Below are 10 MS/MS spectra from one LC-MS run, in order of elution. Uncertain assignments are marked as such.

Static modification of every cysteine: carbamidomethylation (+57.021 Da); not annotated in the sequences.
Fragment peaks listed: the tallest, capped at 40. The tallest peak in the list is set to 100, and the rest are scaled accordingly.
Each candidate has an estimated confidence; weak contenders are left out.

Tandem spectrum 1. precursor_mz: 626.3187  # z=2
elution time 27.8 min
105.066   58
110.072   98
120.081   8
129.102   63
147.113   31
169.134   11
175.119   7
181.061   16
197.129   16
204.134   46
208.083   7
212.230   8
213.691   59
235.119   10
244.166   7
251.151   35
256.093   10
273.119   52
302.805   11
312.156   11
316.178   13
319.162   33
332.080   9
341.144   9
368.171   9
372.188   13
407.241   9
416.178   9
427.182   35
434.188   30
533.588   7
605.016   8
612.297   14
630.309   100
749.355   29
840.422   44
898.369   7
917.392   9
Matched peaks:
* 110.072 = imm. H
* 129.102 = y1-H2O
* 147.113 = y1
* 169.134 = int. PV-CO
* 197.129 = int. PV
* 204.134 = y2
* 235.119 = int. HP
* 251.151 = int. IH
* 256.093 = b3-NH3
* 273.119 = b3
* 312.156 = int. PVD
* 319.162 = y3
* 372.188 = b4
* 407.241 = int. GVIH
* 416.178 = y4-H2O
* 427.182 = int. PVDD
* 434.188 = y4
* 612.297 = y6-H2O
* 630.309 = y6
* 749.355 = y7-H2O
Potential peptides:
* SQGVIHPVDDGK - 98%
Modified residues: none | Chemical formula: C53H86N16O19 | Calculated mass: 1250.6255 Da | Intensity explained: 69% | Organism: Saccharomyces cerevisiae | Neutral mass: 1250.623 Da | Order not fixed by the main ion series: S1-G3, I5-H6, P7-V8

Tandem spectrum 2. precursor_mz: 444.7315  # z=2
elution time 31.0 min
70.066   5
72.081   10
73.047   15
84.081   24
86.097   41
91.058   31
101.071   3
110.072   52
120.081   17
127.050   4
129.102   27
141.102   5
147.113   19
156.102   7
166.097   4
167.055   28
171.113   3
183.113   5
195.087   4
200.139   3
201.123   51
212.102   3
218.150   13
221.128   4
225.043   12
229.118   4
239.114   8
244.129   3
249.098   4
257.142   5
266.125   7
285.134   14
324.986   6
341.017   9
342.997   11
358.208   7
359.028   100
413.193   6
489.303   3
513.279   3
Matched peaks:
* 84.081 = imm. K-NH3
* 86.097 = imm. L/I
* 101.071 = imm. Q
* 110.072 = imm. H
* 120.081 = imm. F
* 129.102 = y1-H2O
* 147.113 = y1
* 201.123 = a2
* 229.118 = b2
* 257.142 = y4++
* 358.208 = y3-H2O
* 413.193 = int. FHQ
* 513.279 = y4
Potential peptides:
* DIFHQTK - 80%
Neutral mass: 887.448 Da

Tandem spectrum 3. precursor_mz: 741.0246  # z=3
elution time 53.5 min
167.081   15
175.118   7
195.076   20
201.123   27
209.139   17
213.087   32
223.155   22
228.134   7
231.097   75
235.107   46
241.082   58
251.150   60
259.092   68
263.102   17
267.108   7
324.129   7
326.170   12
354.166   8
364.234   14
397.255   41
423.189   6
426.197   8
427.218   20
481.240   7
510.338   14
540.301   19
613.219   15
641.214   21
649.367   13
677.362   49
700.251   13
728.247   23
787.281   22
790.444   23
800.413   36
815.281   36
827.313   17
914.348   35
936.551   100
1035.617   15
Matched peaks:
* 231.097 = a2
* 241.082 = b2-H2O
* 259.092 = b2
* 324.129 = int. DAH
* 354.166 = b3-H2O
* 364.234 = int. IHL
* 397.255 = y3
* 427.218 = int. PVTE
* 481.240 = int. TEIH
* 510.338 = y4
* 540.301 = int. PVTEI
* 677.362 = int. PVTEIH
* 936.551 = y8
* 1035.617 = y9
Potential peptides:
* EEISSSDDDAHVPVTEIHLK - 90%
Modified residues: none | Chemical formula: C94H149N25O37 | Calculated mass: 2220.0546 Da | Intensity explained: 47% | Organism: Saccharomyces cerevisiae | Neutral mass: 2220.052 Da | Order not fixed by the main ion series: I3-H11, P13-E16, H18-K20

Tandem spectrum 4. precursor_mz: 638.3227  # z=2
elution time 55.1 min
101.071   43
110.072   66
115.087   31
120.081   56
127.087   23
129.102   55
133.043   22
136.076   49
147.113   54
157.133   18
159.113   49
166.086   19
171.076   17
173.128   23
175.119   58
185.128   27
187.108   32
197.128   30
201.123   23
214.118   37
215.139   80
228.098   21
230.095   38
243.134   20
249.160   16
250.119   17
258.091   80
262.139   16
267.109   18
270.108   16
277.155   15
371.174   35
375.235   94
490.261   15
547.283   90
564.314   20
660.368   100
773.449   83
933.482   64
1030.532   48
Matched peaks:
* 133.043 = imm. C(cam)
* 175.119 = y1
* 228.098 = b3-H2O
* 371.174 = int. PCL
* 375.235 = y3
* 490.261 = y4
* 547.283 = y5
* 660.368 = y6
* 773.449 = y7
* 933.482 = y8
* 1030.532 = y9
Potential peptides:
* GSTPCLIGDSIR - 99%
Modified residues: only the fixed ones | Chemical formula: C52H90N16O19S | Calculated mass: 1274.6289 Da | Intensity explained: 39% | Organism: Saccharomyces cerevisiae | Neutral mass: 1274.631 Da | Order not fixed by the main ion series: G1-T3, S10-I11

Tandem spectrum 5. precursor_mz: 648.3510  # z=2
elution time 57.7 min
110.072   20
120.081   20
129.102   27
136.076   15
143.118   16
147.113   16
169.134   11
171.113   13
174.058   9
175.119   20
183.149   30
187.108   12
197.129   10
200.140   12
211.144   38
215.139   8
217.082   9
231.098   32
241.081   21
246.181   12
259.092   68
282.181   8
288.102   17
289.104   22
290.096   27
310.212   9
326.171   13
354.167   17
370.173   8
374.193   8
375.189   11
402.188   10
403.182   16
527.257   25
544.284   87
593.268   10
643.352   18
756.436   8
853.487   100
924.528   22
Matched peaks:
* 169.134 = int. VP-CO
* 175.119 = y1
* 183.149 = int. PL-CO
* 197.129 = int. VP
* 211.144 = int. PL
* 231.098 = a2
* 241.081 = b2-H2O
* 259.092 = b2
* 282.181 = int. IAP
* 310.212 = int. PLV
* 354.167 = b3-H2O
* 370.173 = int. PSAN
* 527.257 = y5-NH3
* 544.284 = y5
* 643.352 = y6
* 756.436 = y7
* 853.487 = y8
* 924.528 = y9
Potential peptides:
* EEIAPLVPSANR - 99%
Modified residues: none | Chemical formula: C56H94N16O19 | Calculated mass: 1294.6881 Da | Intensity explained: 62% | Organism: Saccharomyces cerevisiae | Neutral mass: 1294.687 Da | Order not fixed by the main ion series: P8-N11

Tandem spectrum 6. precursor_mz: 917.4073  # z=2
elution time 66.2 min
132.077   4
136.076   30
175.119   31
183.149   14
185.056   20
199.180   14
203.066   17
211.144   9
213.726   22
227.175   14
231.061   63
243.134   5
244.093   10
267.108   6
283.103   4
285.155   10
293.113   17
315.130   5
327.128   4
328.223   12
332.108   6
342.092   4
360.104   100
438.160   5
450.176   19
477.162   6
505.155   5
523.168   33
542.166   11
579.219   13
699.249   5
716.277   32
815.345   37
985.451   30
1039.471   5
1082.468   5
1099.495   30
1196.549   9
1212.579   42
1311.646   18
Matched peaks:
* 136.076 = imm. Y
* 175.119 = y1
* 203.066 = a2
* 231.061 = b2
* 267.108 = int. HE
* 285.155 = int. LNG
* 293.113 = int. EY
* 332.108 = a3
* 342.092 = b3-H2O
* 360.104 = b3
* 450.176 = y3
* 505.155 = b4-H2O
* 523.168 = b4
* 542.166 = int. HECD
* 579.219 = y4
* 699.249 = y5-NH3
* 716.277 = y5
* 815.345 = y6
* 985.451 = y8
* 1082.468 = y9-NH3
* 1099.495 = y9
* 1212.579 = y10
* 1311.646 = y11
Potential peptides:
* DDEYVLNGIVHECDR - 99%
Modified residues: only the fixed ones | Chemical formula: C76H116N22O29S | Calculated mass: 1832.7999 Da | Intensity explained: 78% | Organism: Saccharomyces cerevisiae | Neutral mass: 1832.800 Da | Order not fixed by the main ion series: G8-I9, C13-D14

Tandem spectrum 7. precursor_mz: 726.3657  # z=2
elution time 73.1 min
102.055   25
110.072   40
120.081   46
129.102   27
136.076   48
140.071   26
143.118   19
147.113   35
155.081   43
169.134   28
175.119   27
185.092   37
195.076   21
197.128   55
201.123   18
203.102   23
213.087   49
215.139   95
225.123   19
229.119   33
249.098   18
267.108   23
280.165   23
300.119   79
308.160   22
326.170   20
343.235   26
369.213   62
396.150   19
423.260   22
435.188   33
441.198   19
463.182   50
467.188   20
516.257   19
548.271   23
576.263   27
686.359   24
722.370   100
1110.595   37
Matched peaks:
* 102.055 = a1
* 129.102 = y1-H2O
* 136.076 = imm. Y
* 147.113 = y1
* 203.102 = a2
* 213.087 = b2-H2O
* 300.119 = int. PSD
* 326.170 = b3-H2O
* 369.213 = int. ASLP
* 423.260 = y3
* 441.198 = b4-H2O
* 463.182 = int. PSDY
* 576.263 = int. PSDYL
* 722.370 = y6
Potential peptides:
* ETLDASLPSDYLK - 90%
Modified residues: none | Chemical formula: C64H102N14O24 | Calculated mass: 1450.7191 Da | Intensity explained: 42% | Organism: Saccharomyces cerevisiae | Neutral mass: 1450.717 Da | Order not fixed by the main ion series: E1-L7, P8-D10, Y11-L12

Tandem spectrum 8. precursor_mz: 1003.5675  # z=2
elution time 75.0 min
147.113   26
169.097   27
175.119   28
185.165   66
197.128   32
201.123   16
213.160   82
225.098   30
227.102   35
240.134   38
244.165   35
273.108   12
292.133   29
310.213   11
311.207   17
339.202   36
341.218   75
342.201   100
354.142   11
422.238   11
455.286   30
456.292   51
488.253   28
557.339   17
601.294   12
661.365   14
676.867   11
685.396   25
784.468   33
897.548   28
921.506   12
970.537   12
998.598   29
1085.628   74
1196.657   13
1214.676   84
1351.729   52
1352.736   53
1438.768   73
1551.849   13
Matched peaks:
* 169.097 = int. PA
* 175.119 = y1
* 185.165 = a2
* 201.123 = int. LS
* 213.160 = b2
* 225.098 = int. SH
* 341.218 = int. LVQ
* 342.201 = b3
* 354.142 = int. SHE
* 455.286 = b4
* 456.292 = y4
* 557.339 = y5
* 661.365 = b12++
* 685.396 = y6
* 784.468 = y7
* 897.548 = y8
* 921.506 = b8
* 998.598 = y9
* 1085.628 = y10
* 1196.657 = y11-H2O
* 1214.676 = y11
* 1351.729 = y12
* 1352.736 = y12 iso1
* 1438.768 = y13
* 1551.849 = y14
Potential peptides:
* LVELLSHESTLVQTPALR - 99%
Modified residues: none | Chemical formula: C89H152N24O28 | Calculated mass: 2005.1208 Da | Intensity explained: 75% | Organism: Saccharomyces cerevisiae | Neutral mass: 2005.120 Da | Order not fixed by the main ion series: L1-V2, P15-L17

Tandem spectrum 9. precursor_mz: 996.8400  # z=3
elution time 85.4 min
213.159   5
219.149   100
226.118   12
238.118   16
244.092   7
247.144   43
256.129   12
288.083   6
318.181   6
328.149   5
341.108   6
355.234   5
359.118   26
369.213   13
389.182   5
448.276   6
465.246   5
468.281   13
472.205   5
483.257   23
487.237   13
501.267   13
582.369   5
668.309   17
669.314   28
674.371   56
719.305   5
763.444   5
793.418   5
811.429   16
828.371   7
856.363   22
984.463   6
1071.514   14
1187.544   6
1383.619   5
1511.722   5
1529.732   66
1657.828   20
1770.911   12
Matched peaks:
* 213.159 = int. VI
* 219.149 = a2
* 244.092 = int. ADG
* 247.144 = b2
* 288.083 = int. DGD
* 318.181 = b3
* 328.149 = int. PET
* 359.118 = int. ADGD
* 448.276 = y4
* 674.371 = y6
* 719.305 = int. PFVDME
* 793.418 = y7-H2O
* 811.429 = y7
* 1071.514 = y9
* 1511.722 = y13-H2O
* 1529.732 = y13
* 1657.828 = y14
* 1770.911 = y15
Potential peptides:
* FVADGDIGSGSVIIKPFVDMEHPETSIK - 90%
Modified residues: none | Chemical formula: C134H210N32O43S | Calculated mass: 2987.4950 Da | Intensity explained: 63% | Organism: Saccharomyces cerevisiae | Neutral mass: 2987.498 Da | Order not fixed by the main ion series: F1-V2, D4-I13, P16-D19, M20-E21, P23-E24, T25-K28

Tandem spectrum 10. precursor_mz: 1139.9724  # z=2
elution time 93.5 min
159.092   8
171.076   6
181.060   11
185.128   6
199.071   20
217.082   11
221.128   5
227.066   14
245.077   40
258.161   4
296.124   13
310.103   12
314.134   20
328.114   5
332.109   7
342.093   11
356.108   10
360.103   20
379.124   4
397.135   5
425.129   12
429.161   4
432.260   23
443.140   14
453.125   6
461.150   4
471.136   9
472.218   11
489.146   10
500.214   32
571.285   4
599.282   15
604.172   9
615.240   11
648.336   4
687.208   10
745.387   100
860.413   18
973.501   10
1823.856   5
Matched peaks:
* 159.092 = imm. W
* 199.071 = b2-H2O
* 217.082 = b2
* 227.066 = int. ED-H2O
* 245.077 = int. ED
* 296.124 = int. PSE-H2O
* 314.134 = int. PSE
* 328.114 = b3-H2O
* 332.109 = int. SED
* 342.093 = int. DED-H2O
* 360.103 = int. DED
* 429.161 = int. DPSE
* 432.260 = y3
* 443.140 = b4-H2O
* 461.150 = b4
* 489.146 = int. EDED
* 500.214 = int. PSEW
* 599.282 = int. PSEWV
* 648.336 = y5
* 687.208 = b6-H2O
* 745.387 = y6
* 860.413 = y7
* 973.501 = y8
Potential peptides:
* ESEDEDEDDEIIDPSEWVK - 90%
Modified residues: none | Chemical formula: C95H139N21O44 | Calculated mass: 2277.9285 Da | Intensity explained: 76% | Organism: Saccharomyces cerevisiae | Neutral mass: 2277.930 Da | Order not fixed by the main ion series: E1-S2, E3-D4, E5-I11, S15-E16, W17-K19

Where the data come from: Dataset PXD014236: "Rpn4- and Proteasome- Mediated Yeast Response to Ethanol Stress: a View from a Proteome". Sampled organism(s): Saccharomyces cerevisiae. Baker's yeast strains (wild type, RPN4 deletion, and reduced-proteasome PRE1 promoter mutant) were exposed briefly to ethanol. The proteomes were compared to see how the ubiquitin-proteasome system and Rpn4 shape the ethanol stress response. Conditions of this sample: medium: YPD. Proteins were proteolysed with trypsin. Instrument = Q Exactive HF.